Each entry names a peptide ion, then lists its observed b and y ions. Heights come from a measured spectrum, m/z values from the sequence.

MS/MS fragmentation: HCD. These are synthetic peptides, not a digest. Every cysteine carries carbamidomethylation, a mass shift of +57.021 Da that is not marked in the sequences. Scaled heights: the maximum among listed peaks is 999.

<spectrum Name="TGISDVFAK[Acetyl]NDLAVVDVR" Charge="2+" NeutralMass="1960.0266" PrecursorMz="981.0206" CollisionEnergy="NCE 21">
<Mz>175.119 274.187 389.214 474.219 488.283 573.288 587.351 658.388 720.356 771.472 791.393 845.444 961.499 1000.542 1170.648 1190.569 1241.685 1303.653 1374.690 1388.753 1473.758 1572.827</Mz>
<int>90 290 909 100 769 390 629 460 280 120 280 120 420 839 559 80 769 240 400 999 370 300</int>
<ann>"y1" "y2" "y3" "b5" "y4" "b6" "y5" "y6" "b7" "y7" "b8" "y15(2+)" "b9" "y9" "y10" "b11" "y11" "b12" "b13" "y12" "b14" "b15"</ann>
</spectrum>

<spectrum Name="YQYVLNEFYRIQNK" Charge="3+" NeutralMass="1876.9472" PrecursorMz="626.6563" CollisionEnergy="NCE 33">
<Mz>147.113 261.156 292.129 389.214 455.193 484.769 502.298 549.291 606.312 658.399 662.854 712.388 793.920 821.463 968.531 1097.574 1211.617 1324.701</Mz>
<int>118 264 999 59 118 59 59 88 323 147 617 264 470 206 264 176 294 235</int>
<ann>"y1" "y2" "b2" "y3" "b3" "y7(2+)" "y4" "y8(2+)" "y9(2+)" "y5" "y10(2+)" "y11(2+)" "y12(2+)" "y6" "y7" "y8" "y9" "y10"</ann>
</spectrum>

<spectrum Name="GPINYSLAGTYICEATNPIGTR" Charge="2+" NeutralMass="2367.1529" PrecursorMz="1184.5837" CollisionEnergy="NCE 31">
<Mz>155.081 175.119 268.166 333.188 382.208 543.325 545.272 632.304 657.368 745.388 758.416 816.425 829.453 958.495 1118.526 1231.610 1394.673 1495.721 1552.742 1623.780 1736.864 1823.896 1986.959</Mz>
<int>290 120 180 280 330 699 250 80 210 70 200 110 300 220 599 430 509 260 999 699 210 330 70</int>
<ann>"b2" "y1" "b3" "y3" "b4" "y5" "b5" "b6" "y6" "b7" "y7" "b8" "y8" "y9" "y10" "y11" "y12" "y13" "y14" "y15" "y16" "y17" "y18"</ann>
</spectrum>

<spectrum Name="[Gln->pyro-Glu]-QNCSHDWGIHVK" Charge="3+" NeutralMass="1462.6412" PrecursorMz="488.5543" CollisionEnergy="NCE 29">
<Mz>147.113 192.124 226.082 246.181 248.666 277.176 363.119 370.216 383.240 386.113 427.730 456.159 484.669 496.259 496.324 539.775 553.346 609.741 619.790 676.812 725.231 739.425 854.452 911.310 968.332 991.511 1081.416</Mz>
<int>300 170 549 370 90 150 10 390 569 160 80 20 30 500 220 929 999 140 889 60 380 190 240 30 150 30 80</int>
<ann>"y1" "y3(2+)" "b2" "y2" "y4(2+)" "y5(2+)" "b6(2+)" "y6(2+)" "y3" "b3" "y7(2+)" "b7(2+)" "b8(2+)" "y8(2+)" "y4" "y9(2+)" "y5" "b10(2+)" "y10(2+)" "y11(2+)" "b6" "y6" "y7" "b7" "b8" "y8" "b9"</ann>
</spectrum>

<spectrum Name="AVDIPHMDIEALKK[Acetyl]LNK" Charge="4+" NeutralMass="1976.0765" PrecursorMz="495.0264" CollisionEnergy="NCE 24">
<Mz>147.113 171.113 261.156 286.140 428.784 494.610 526.961 535.289 549.848 564.655 602.998 607.361 636.020 672.440 672.881 717.376 741.411 789.937 802.429 856.561</Mz>
<int>20 140 30 30 40 90 919 10 20 90 999 20 160 30 70 20 80 529 30 20</int>
<ann>"y1" "b2" "y2" "b3" "y7(2+)" "y12(3+)" "y13(3+)" "b14(3+)" "y9(2+)" "y14(3+)" "y15(3+)" "y10(2+)" "y16(3+)" "y5" "y11(2+)" "b13(2+)" "y12(2+)" "y13(2+)" "b14(2+)" "y7"</ann>
</spectrum>

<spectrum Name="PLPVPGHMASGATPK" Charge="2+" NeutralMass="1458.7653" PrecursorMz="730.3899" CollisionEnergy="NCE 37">
<Mz>147.113 211.144 244.166 308.197 345.213 407.265 450.224 473.272 478.735 527.261 560.304 576.795 625.322 631.341 762.381 899.440 956.462 1053.515 1152.583 1249.636</Mz>
<int>210 649 619 300 30 70 270 20 90 929 120 30 60 240 270 100 120 999 60 160</int>
<ann>"y1" "b2" "y2" "b3" "y3" "b4" "y9(2+)" "y5" "y10(2+)" "y11(2+)" "y6" "y12(2+)" "y13(2+)" "y7" "y8" "y9" "y10" "y11" "y12" "y13"</ann>
</spectrum>

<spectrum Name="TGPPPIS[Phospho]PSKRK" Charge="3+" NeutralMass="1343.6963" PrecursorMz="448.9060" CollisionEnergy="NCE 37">
<Mz>147.113 159.076 256.129 303.214 308.200 353.182 431.309 518.341 545.294 593.821 615.394 782.392</Mz>
<int>180 659 100 150 350 60 150 230 999 80 779 80</int>
<ann>"y1" "b2" "b3" "y2" "y5(2+)" "b4" "y3" "y4" "y9(2+)" "y10(2+)" "y5" "y6"</ann>
</spectrum>

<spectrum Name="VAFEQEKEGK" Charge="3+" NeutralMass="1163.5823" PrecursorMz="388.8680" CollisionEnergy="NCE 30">
<Mz>147.113 171.113 204.134 318.181 333.177 359.690 424.211 461.272 497.746 533.264 590.314 718.373 847.416 994.484</Mz>
<int>160 470 629 10 320 100 340 430 999 639 440 639 789 40</int>
<ann>"y1" "b2" "y2" "b3" "y3" "y6(2+)" "y7(2+)" "y4" "y8(2+)" "y9(2+)" "y5" "y6" "y7" "y8"</ann>
</spectrum>

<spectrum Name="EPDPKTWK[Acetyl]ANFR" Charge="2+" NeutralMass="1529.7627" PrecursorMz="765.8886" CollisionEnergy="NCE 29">
<Mz>175.119 436.230 507.267 546.801 595.327 652.841 677.373 701.367 863.452 964.500 1092.595 1189.648 1304.675</Mz>
<int>30 20 50 60 999 20 70 90 120 250 20 70 20</int>
<ann>"y1" "y3" "y4" "y8(2+)" "y9(2+)" "y10(2+)" "y5" "y11(2+)" "y6" "y7" "y8" "y9" "y10"</ann>
</spectrum>

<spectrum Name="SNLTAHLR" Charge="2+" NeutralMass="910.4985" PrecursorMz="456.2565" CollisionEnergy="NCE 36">
<Mz>175.119 202.082 248.653 288.203 299.177 315.166 355.719 416.214 425.262 496.299 597.347 710.431 824.474</Mz>
<int>410 999 60 190 70 50 30 10 320 699 949 380 20</int>
<ann>"y1" "b2" "y4(2+)" "y2" "y5(2+)" "b3" "y6(2+)" "b4" "y3" "y4" "y5" "y6" "y7"</ann>
</spectrum>

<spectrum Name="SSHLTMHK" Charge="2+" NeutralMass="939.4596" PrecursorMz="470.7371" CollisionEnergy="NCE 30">
<Mz>147.113 175.071 284.172 312.130 383.705 397.684 415.212 425.214 427.221 516.260 526.262 629.344 657.302 766.403 794.361 853.435</Mz>
<int>380 80 230 460 999 70 100 180 230 380 160 549 150 220 110 10</int>
<ann>"y1" "b2" "y2" "b3" "y6(2+)" "b7(2+)" "y3" "b4" "y7(2+)" "y4" "b5" "y5" "b6" "y6" "b7" "y7"</ann>
</spectrum>

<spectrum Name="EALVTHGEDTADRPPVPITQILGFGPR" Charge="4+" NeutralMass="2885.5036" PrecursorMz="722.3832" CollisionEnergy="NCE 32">
<Mz>175.119 201.087 272.172 314.171 323.687 326.177 329.193 413.239 476.262 498.239 514.287 533.283 595.964 599.851 646.367 651.346 667.341 698.329 708.367 759.451 791.749 795.381 824.488 825.431 837.410 844.916 882.002 887.510 893.442 896.149 917.520 949.984 952.437 968.044 988.557 1000.508 1025.558 1053.485 1064.537 1101.641 1118.590 1121.079 1198.694 1239.549</Mz>
<int>30 80 40 50 30 20 140 20 160 20 20 999 20 20 869 40 20 40 20 350 50 20 20 40 80 809 40 170 30 50 50 210 30 10 200 90 30 10 260 20 60 60 20 20</int>
<ann>"y1" "b2" "y2" "b3" "y6(2+)" "b6(2+)" "y3" "b4" "y4" "b14(3+)" "b5" "y5" "b17(3+)" "y11(2+)" "y6" "b6" "b19(3+)" "b13(2+)" "b7" "y7" "y22(3+)" "b15(2+)" "y15(2+)" "y23(3+)" "b8" "b16(2+)" "y16(2+)" "y8" "b17(2+)" "y25(3+)" "y17(2+)" "b18(2+)" "b9" "y18(2+)" "y9" "b19(2+)" "y19(2+)" "b10" "b20(2+)" "y10" "y21(2+)" "b21(2+)" "y11" "b12"</ann>
</spectrum>